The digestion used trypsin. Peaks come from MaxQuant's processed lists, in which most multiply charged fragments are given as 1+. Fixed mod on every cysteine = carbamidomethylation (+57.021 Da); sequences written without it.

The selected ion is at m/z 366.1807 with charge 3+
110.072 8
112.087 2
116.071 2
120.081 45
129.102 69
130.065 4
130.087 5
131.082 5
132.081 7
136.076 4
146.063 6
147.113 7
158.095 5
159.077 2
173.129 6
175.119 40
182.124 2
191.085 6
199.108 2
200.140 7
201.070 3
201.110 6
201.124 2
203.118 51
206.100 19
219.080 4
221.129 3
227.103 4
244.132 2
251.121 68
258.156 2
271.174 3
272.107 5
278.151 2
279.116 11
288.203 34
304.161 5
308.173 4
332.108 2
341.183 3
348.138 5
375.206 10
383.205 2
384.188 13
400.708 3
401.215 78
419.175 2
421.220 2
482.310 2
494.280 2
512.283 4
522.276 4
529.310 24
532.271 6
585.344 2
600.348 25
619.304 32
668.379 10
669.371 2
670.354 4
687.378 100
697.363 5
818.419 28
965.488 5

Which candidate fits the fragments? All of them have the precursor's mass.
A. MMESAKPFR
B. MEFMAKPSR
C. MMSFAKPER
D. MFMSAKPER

D, which is MFMSAKPER. The b and y ion matches total 2 for A, 2 for B, 7 for C and 10 for D.

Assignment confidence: very high
Peak annotations: 175.12 is y1 +R, 304.16 is y2 +E, 401.22 is y3 +P, 201.11 is y3(2+), 529.31 is y4 +K, 600.35 is y5 +A, 687.38 is y6 +S, 818.42 is y7 +M, 965.49 is y8 +F, 279.12 is b2 +MF, 158.10 is y1-NH3, 383.21 is y3-H2O, 384.19 is y3-NH3, 512.28 is y4-NH3, 669.37 is y6-H2O, 670.35 is y6-NH3, 400.71 is y7-H2O(2+), 251.12 is a2, 131.08 is internal SA-CO, 159.08 is internal SA, 191.09 is internal MS-CO, 199.11 is internal PE-CO, 200.14 is internal AK, 201.07 is internal MS-H2O, 219.08 is internal MS, 227.10 is internal PE, 112.09 is R-NH3 immonium, 120.08 is F immonium